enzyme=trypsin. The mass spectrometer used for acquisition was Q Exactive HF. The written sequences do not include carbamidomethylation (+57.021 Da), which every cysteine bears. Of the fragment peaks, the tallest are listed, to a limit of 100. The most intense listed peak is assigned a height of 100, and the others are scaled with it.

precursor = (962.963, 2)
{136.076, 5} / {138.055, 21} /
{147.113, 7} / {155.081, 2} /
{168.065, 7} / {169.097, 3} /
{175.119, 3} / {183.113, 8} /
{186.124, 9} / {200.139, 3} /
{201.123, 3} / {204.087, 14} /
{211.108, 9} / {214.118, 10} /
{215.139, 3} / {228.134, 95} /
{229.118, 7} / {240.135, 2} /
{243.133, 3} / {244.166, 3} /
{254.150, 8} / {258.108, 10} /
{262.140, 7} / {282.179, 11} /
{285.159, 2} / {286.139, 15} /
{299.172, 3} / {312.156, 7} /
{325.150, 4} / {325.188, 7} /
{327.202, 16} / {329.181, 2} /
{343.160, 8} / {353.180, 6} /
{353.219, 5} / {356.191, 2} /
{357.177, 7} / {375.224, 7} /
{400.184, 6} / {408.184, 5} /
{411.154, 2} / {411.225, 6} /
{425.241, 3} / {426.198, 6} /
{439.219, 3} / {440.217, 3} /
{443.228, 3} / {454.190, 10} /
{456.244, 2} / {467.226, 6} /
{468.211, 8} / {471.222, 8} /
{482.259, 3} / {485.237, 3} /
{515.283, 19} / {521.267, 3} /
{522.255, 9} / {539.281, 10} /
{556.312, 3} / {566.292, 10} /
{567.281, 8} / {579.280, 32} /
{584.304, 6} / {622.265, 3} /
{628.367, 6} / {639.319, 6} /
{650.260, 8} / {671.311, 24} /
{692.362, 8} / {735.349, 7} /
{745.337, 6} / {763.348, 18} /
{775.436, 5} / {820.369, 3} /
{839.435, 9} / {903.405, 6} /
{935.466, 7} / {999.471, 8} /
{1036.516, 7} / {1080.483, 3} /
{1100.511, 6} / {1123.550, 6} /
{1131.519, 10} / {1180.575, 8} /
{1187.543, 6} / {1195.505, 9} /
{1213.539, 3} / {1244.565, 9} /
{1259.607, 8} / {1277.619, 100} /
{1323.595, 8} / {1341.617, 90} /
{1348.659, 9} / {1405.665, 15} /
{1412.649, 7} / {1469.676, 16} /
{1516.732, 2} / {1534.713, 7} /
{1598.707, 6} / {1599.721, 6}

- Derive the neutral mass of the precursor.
  The m/z less the proton mass (1.00728), all multiplied by 2, is 1923.911 Da.

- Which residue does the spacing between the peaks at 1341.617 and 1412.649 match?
  gap=71.032; residue=alanine (A); residue mass=71.037

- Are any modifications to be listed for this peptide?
  Yes; oxidation on M15.

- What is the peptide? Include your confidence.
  {"LNVEGAPGSTCFIGM[Oxidation]LDK": "99%"}

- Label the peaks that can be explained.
  1277.619 [y12-64]; 228.134 [b2]; 1341.617 [y12]; 579.280 [y5]; 671.311 [y12^2]; 515.283 [y5-64]; 327.202 [b3]; 1469.676 [y14]; 286.139 [VEG internal]; 258.108 [EGA internal]; 214.118 [NV internal]; 566.292 [b6-18]; 1244.565 [y11]; 522.255 [y4]; 211.108 [b2-17]; 839.435 [y7]; 186.124 [NV-28 internal]; 1348.659 [y13-64]; 999.471 [y8]; 567.281 [b6-17]; 1323.595 [y12-18]; 343.160 [NVE internal]; 650.260 [PGSTCF internal]; 692.362 [y6]; 735.349 [y14^2]; 229.118 [VE internal]; 1412.649 [y13]; 935.466 [y8-64]; 1534.713 [y15-64]; 375.224 [y3]; 1036.516 [y9-64]; 147.113 [y1]; 357.177 [VEGA internal]; 262.140 [y2]; 628.367 [y6-64]; 1599.721 [y15 M+1]; 1100.511 [y9]; 1598.707 [y15]; 1187.543 [y10]; 1123.550 [y10-64]; 584.304 [b6]; 400.184 [NVEG internal]; 775.436 [y7-64]; 325.150 [NVE-18 internal]; 200.139 [a2]; 201.123 [VE-28 internal]; 439.219 [b4-17]; 169.097 [AP internal]; 556.312 [a6]; 456.244 [b4]; 155.081 [PG internal]

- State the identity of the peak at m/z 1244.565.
  m/z 1244.565 is due to y11, that is, the last 11 residues (GSTCFIGMLDK), charge 1+.

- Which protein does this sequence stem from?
  Alpha-2-macroglobulin (DPMN_107739, A0A9D4K7I7), residues 719 to 736 (not unique: other genes encoding it, 1).

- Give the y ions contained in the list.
  y1, y2, y3, y4, y5, y6, y7, y8, y9, y10, y11, y12, y13, y14 and y15.